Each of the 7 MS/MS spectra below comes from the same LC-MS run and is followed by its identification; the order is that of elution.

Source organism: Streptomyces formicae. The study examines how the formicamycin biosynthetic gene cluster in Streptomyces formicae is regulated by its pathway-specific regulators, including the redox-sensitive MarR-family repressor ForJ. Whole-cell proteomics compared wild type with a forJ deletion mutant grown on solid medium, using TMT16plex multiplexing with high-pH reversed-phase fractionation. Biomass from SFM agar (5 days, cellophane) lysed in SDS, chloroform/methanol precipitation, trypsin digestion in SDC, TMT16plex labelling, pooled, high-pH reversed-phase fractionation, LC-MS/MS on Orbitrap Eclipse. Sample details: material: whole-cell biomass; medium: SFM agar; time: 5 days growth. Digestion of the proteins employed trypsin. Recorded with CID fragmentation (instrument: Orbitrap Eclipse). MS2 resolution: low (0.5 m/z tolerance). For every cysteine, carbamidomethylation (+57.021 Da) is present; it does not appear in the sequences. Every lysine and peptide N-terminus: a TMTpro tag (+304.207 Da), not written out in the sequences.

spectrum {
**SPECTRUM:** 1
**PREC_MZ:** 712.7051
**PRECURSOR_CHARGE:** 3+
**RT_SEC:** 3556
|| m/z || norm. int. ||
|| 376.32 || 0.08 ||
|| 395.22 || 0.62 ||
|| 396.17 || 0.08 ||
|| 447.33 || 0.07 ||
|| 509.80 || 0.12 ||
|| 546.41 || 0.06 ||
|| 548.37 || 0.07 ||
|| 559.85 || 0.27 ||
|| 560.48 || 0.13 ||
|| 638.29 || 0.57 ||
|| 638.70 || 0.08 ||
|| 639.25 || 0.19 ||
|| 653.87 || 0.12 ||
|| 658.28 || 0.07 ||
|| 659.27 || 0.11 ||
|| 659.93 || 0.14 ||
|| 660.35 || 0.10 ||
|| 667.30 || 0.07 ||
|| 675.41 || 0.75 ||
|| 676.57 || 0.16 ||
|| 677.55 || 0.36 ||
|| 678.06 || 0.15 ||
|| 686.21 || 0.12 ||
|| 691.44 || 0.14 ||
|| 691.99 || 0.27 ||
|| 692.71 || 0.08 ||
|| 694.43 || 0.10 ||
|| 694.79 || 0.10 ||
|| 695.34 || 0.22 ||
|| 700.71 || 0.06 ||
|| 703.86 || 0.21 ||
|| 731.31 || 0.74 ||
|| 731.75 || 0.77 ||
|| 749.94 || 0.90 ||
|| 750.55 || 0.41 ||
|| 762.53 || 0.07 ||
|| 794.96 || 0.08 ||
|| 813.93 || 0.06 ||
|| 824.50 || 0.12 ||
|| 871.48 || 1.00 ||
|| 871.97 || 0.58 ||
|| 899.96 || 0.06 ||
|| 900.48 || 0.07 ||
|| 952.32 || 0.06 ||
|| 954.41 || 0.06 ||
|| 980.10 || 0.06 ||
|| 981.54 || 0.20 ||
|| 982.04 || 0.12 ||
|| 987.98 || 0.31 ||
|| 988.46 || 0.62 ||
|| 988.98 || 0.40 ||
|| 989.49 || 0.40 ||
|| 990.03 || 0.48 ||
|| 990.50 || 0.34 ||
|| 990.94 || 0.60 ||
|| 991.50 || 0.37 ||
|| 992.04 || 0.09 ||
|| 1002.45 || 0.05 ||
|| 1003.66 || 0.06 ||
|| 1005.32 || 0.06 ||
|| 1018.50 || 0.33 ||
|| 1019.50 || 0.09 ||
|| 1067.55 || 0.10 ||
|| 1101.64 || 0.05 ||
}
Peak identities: y3 at 395.22, y5 at 638.29, y7 at 824.50, y9 at 1018.50, y9(2+) at 509.80, y13(2+) at 731.75, b1 at 376.32, b2 at 447.33, b4 at 675.41, b5 at 762.53, b8(2+) at 559.85, b11(2+) at 692.71, b12(2+) at 749.94, b13(2+) at 813.93, b14(2+) at 871.48, b15(2+) at 899.96, b16(2+) at 981.54, b8-17 at 1101.64, y3 isotope at 396.17, b4 isotope at 676.57, y9 isotope at 1019.50
Potential peptides: {"AALDSLSRPPADQDGYR": "99%"}

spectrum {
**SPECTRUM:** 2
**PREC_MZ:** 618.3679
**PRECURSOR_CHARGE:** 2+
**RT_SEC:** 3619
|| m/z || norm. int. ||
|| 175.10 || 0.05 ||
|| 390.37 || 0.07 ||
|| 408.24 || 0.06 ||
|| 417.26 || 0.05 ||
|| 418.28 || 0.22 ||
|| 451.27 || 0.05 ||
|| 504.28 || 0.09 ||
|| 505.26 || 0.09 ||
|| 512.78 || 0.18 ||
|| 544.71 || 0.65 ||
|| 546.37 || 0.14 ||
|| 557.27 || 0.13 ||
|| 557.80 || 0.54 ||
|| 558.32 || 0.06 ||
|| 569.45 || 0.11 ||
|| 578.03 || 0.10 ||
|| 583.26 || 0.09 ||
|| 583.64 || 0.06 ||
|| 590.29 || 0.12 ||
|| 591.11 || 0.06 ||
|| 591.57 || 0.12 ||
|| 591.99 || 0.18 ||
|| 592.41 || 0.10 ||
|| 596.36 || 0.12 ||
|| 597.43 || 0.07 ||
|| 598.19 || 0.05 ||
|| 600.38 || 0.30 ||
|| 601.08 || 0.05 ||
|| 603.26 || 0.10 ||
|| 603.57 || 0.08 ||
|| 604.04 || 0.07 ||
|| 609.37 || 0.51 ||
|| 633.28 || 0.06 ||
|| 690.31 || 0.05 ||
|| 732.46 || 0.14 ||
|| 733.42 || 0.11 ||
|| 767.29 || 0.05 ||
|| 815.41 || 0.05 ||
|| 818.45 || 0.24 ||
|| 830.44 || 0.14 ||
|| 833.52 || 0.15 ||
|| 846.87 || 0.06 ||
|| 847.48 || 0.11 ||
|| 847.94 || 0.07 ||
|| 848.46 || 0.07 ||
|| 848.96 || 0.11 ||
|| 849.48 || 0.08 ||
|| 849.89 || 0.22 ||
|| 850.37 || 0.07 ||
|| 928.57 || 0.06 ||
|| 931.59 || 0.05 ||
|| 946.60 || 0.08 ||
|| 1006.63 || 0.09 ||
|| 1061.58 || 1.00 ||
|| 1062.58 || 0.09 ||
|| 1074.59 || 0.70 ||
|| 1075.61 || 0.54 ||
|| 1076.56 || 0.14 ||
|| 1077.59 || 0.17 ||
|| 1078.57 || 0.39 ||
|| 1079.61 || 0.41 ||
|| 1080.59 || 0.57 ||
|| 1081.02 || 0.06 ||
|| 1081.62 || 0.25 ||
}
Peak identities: y1 at 175.10, y4 at 504.28, y5 at 603.26, y6 at 690.31, y7 at 818.45, b1 at 418.28, b2 at 546.37, b3 at 633.28, b4 at 732.46, b5 at 833.52, b6 at 946.60, b7 at 1061.58, b5-18 at 815.41, b6-18 at 928.57, a1 at 390.37, p-18(2+) at 609.37, b7 isotope at 1062.58
Potential peptides: {"LQSVTLDR": "99%"}

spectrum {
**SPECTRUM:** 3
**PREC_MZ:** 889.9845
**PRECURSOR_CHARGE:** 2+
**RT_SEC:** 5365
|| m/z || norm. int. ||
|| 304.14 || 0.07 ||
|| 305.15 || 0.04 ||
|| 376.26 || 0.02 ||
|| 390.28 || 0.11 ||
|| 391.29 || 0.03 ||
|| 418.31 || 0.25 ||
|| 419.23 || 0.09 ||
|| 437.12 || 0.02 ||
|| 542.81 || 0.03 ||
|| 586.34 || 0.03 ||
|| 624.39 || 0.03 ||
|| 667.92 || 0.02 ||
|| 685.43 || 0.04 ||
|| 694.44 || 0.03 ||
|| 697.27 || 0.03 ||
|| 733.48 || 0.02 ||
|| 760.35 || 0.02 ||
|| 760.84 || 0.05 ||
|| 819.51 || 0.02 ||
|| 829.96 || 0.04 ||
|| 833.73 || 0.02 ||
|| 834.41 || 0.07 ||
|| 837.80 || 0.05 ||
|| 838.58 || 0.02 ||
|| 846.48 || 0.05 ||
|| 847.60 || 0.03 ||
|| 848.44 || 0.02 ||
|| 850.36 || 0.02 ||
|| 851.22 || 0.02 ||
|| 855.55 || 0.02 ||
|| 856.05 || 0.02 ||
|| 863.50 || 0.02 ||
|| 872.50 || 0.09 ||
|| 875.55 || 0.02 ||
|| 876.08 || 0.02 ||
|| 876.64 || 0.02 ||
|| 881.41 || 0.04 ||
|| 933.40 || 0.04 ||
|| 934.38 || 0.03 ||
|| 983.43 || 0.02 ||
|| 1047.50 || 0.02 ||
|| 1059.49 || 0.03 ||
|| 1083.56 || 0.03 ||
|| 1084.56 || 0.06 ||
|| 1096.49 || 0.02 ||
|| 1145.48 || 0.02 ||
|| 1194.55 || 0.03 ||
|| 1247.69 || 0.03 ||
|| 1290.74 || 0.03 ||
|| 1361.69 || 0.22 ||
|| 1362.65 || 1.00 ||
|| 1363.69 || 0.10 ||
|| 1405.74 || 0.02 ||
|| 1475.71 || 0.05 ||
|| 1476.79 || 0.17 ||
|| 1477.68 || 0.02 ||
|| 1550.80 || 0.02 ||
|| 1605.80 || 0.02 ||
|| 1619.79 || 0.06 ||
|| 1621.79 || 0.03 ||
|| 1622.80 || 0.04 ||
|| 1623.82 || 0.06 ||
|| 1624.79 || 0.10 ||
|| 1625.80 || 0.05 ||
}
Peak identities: y2 at 304.14, y9 at 933.40, y13 at 1361.69, b1 at 418.31, b3 at 586.34, b4 at 733.48, b5 at 846.48, b12 at 1475.71, a1 at 390.28, a6 at 875.55, b5 isotope at 847.60
Potential peptides: {"IPAFIGLGSEADER": "99%"}

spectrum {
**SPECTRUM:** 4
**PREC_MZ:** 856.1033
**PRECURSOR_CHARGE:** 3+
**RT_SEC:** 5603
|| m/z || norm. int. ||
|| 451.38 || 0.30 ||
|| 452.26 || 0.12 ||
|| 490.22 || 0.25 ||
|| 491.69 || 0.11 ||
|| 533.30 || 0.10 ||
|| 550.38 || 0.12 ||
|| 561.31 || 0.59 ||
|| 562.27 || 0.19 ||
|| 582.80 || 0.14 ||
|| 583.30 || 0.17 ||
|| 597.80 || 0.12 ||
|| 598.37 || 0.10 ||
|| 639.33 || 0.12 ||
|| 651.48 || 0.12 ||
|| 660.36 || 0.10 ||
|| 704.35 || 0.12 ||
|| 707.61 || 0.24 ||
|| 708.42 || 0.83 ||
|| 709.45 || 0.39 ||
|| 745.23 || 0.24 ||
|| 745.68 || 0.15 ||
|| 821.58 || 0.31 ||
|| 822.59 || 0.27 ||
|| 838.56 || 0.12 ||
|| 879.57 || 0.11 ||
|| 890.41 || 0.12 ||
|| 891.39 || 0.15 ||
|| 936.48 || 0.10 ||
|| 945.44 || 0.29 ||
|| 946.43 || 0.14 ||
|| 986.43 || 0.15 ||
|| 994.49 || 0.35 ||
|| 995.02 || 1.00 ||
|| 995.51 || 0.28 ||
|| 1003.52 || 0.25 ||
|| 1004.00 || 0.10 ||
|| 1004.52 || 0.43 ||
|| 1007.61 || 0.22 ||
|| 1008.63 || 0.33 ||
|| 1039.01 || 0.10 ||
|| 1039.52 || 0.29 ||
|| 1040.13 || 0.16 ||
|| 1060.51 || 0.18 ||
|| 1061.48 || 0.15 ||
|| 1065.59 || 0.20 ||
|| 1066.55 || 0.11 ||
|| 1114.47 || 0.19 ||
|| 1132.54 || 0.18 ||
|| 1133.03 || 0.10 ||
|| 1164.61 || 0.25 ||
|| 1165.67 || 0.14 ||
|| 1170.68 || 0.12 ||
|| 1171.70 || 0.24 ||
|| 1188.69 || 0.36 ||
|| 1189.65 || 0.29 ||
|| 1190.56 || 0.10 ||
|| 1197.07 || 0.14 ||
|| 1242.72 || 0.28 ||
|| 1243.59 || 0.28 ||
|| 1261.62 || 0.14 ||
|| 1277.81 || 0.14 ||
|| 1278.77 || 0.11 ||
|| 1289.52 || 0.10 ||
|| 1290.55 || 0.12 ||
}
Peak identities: y4 at 490.22, y5 at 561.31, y6 at 660.36, y9 at 945.44, y10 at 1060.51, y12 at 1289.52, y19(2+) at 1008.63, b5 at 879.57, b6 at 936.48, b7 at 1065.59, b8 at 1164.61, b9 at 1277.81, b16(2+) at 1003.52, b17(2+) at 1039.52, b19(2+) at 1132.54, b20(2+) at 1197.07, b16-18(2+) at 994.49, b2-18 or b7(2+) at 533.30, y5 isotope at 562.27, y9 isotope at 946.43, b7 isotope at 1066.55, b8 isotope at 1165.67, b9 isotope at 1278.77
Potential peptides: {"VFNTLGEVLNDDPSTVADAER": "90%"}

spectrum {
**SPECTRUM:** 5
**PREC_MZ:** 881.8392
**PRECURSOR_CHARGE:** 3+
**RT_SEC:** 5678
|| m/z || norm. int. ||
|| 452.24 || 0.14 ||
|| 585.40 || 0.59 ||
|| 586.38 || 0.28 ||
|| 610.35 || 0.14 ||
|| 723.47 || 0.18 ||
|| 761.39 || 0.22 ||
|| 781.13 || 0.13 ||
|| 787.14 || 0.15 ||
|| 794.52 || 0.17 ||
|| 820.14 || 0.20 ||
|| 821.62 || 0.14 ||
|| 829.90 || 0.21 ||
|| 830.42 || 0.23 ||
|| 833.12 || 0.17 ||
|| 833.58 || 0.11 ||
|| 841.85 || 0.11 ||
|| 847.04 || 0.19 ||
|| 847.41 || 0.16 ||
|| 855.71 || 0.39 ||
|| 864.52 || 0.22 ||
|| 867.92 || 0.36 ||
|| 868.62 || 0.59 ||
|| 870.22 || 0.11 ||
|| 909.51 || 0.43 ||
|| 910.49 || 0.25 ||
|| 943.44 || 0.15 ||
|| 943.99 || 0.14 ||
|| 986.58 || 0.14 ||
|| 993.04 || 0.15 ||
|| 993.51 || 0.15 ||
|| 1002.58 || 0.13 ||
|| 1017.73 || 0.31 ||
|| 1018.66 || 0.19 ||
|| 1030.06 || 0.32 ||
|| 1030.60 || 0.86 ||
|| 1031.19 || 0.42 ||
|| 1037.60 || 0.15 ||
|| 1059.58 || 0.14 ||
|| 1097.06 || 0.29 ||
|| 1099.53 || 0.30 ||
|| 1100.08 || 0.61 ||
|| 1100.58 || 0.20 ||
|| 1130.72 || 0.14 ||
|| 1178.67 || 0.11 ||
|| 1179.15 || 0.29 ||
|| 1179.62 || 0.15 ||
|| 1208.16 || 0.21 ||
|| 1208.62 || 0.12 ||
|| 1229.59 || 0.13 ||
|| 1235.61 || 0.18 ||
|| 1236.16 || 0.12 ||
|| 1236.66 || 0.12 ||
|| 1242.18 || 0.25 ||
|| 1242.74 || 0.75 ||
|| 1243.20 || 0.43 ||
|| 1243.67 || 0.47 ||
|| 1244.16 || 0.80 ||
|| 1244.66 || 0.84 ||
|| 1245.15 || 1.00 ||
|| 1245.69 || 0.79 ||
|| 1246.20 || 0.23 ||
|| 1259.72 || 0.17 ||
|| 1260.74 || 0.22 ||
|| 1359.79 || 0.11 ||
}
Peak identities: y5 at 585.40, y6 at 1017.73, y7 at 1130.72, y8 at 1259.72, y13(2+) at 867.92, y18(2+) at 1097.06, b1 at 452.24, b3 at 610.35, b4 at 723.47, b5 at 794.52, b6 at 909.51, b8 at 1037.60, b14(2+) at 1030.06, b17(2+) at 1179.15, b18(2+) at 1235.61, y5 isotope at 586.38, b6 isotope at 910.49, y6 isotope at 1018.66
Potential peptides: {"FSALADGATFVELKPAELR": "99%"}

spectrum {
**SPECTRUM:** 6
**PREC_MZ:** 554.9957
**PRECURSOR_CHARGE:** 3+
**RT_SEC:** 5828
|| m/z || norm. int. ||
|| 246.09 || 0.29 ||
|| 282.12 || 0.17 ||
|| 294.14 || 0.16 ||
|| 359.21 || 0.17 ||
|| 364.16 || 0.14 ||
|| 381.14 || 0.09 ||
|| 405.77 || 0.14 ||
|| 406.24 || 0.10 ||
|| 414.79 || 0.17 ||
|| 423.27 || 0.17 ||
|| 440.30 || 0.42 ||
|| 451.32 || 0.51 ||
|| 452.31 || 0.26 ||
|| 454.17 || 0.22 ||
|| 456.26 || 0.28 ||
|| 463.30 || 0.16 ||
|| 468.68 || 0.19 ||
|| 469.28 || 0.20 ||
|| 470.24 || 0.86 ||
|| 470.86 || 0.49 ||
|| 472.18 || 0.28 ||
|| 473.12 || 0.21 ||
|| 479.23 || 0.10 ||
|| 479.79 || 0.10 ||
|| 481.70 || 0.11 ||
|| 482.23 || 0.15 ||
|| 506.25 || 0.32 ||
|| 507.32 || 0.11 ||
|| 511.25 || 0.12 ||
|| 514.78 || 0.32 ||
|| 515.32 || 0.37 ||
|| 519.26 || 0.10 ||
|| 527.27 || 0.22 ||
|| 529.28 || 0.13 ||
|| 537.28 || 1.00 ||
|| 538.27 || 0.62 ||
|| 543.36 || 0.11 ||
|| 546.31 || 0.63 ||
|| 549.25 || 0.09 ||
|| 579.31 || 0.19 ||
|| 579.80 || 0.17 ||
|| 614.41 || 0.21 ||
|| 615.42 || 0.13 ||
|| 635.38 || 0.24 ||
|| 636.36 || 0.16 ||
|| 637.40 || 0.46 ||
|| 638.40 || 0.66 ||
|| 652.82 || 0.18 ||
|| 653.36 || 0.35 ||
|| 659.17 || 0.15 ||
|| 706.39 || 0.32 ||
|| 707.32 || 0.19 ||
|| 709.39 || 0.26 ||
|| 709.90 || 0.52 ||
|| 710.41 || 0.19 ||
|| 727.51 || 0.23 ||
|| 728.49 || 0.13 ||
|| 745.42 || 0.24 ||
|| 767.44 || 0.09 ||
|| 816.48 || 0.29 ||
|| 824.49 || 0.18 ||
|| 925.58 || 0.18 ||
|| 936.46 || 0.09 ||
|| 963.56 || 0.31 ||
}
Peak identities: y2 at 246.09, y3 at 359.21, y4 at 506.25, y5 at 635.38, y6 at 706.39, y8 at 936.46, y8(2+) at 468.68, b3 at 614.41, b4 at 727.51, b6(2+) at 479.23, b7(2+) at 515.32, b8(2+) at 579.31, b9(2+) at 653.36, b10(2+) at 709.90, b11(2+) at 745.42, p-18(3+) at 549.25, y4 isotope at 507.32, y6 isotope at 707.32, b4 isotope at 728.49
Potential peptides: {"VPIITEAEFLAR": "90%"}

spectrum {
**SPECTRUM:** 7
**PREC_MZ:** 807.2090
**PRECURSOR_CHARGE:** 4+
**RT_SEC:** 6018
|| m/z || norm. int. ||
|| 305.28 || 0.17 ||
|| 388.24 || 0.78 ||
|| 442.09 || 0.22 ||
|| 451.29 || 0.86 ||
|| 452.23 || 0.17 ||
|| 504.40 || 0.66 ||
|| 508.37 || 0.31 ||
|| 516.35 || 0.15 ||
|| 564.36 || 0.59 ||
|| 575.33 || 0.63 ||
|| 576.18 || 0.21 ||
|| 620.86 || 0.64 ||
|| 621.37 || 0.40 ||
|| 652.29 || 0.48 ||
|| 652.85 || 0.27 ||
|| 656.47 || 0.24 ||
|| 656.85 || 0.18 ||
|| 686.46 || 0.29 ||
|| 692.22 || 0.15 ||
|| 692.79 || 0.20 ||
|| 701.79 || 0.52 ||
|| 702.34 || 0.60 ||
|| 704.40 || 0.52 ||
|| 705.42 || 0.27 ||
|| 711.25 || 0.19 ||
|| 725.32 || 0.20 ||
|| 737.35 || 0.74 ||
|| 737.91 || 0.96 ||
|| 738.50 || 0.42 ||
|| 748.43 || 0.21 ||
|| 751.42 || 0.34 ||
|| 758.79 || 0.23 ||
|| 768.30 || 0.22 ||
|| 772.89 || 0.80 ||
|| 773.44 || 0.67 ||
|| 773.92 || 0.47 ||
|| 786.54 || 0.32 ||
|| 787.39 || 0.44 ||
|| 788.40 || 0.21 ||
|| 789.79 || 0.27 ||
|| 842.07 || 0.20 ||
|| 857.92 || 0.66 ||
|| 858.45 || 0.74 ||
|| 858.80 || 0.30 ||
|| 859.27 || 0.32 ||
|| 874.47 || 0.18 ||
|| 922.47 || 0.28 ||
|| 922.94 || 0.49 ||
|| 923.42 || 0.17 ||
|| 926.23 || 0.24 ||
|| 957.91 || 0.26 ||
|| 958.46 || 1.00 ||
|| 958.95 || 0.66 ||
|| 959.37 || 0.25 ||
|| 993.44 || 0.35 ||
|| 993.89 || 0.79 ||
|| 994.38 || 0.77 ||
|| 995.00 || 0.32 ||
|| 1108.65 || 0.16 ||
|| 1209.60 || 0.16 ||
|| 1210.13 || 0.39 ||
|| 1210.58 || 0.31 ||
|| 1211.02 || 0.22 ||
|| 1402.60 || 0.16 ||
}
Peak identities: y1 at 451.29, y2 at 564.36, y3 at 711.25, y6(2+) at 656.47, y7(2+) at 692.22, b5 at 748.43, b11 at 1402.60, b11(2+) at 702.34, b12(2+) at 737.35, b13(2+) at 772.89, b15(2+) at 857.92, b16(2+) at 922.94, b17(2+) at 958.46, b18(2+) at 993.89, b19(2+) at 1210.13, b11-18(2+) at 692.79, y1 isotope at 452.23
Potential peptides: {"DGAEAPTEEVVAAGLEAAKPFIK": "90%"}